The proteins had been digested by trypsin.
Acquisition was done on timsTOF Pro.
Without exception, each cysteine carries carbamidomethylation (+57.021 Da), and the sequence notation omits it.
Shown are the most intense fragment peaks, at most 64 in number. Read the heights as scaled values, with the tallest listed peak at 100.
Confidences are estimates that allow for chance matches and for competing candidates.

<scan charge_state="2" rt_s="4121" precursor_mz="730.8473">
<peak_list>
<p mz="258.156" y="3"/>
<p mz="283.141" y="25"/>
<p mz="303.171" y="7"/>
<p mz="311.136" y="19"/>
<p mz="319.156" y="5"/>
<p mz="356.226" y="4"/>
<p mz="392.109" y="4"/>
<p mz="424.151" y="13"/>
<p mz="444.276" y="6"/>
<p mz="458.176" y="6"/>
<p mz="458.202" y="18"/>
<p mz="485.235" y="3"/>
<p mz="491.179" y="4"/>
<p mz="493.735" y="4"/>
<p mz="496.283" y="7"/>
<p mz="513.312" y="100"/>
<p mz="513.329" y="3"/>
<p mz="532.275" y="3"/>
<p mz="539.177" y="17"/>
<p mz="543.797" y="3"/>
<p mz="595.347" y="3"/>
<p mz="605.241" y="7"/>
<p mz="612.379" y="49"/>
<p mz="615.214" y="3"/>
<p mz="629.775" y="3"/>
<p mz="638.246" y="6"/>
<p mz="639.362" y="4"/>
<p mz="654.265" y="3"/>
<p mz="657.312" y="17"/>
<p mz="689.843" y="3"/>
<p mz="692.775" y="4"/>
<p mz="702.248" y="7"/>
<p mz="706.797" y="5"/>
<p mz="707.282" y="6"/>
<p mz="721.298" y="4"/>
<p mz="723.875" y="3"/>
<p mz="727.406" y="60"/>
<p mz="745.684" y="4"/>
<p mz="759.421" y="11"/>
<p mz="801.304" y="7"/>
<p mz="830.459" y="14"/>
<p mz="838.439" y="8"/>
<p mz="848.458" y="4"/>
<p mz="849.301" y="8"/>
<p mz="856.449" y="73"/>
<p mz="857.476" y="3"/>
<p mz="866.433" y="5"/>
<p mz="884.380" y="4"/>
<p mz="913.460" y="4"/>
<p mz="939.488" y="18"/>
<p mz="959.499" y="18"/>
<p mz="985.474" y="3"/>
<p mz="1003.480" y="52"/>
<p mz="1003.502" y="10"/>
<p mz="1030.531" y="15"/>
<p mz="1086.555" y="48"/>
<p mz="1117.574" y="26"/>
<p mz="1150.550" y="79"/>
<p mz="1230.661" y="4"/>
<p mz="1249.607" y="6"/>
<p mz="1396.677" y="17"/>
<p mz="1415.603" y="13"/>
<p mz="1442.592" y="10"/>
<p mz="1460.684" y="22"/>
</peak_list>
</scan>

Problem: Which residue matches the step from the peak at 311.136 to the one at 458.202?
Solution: The gap comes to 147.066. The residue that fits is phenylalanine (F), residue mass 147.068.

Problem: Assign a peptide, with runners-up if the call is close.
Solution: FYFM[+15.9949]EDVPLGAR (confident, 99%)

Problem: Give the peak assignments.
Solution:
- y5, 513.312
- y10, 1150.550
- y8, 856.449
- y7, 727.406
- y9, 1003.480
- y6, 612.379
- y10-CH4SO, 1086.555
- a2, 283.141
- p, 1460.684
- b2, 311.136
- b3, 458.202
- y9-CH4SO, 939.488
- y11++, 657.312
- int(FM[+15.9949]ED), 539.177
- int(FM[+15.9949]E), 424.151
- b6, 849.301
- y8-H2O, 838.439
- y3, 303.171
- b4, 605.241
- y5-NH3, 496.283
- y11-CH4SO, 1249.607
- b7-CH4SO, 884.380
- y9-NH3++, 493.735
- int(M[+15.9949]EDV), 491.179
- int(M[+15.9949]ED), 392.109
- y6-NH3, 595.347
- y9-H2O, 985.474

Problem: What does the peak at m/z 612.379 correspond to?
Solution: m/z 612.379 is labelled y6, which refers to the last 6 residues (VPLGAR), charge 1+.

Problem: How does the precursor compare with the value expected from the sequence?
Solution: The calculated m/z equals 730.8476; accordingly, the error equals -0.4 ppm.

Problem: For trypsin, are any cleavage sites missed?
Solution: None were missed.

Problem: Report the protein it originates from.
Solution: Serpin family A member 10 (serpina10b, A0A8C9YVY0, Sander lucioperca), residues 237 to 248.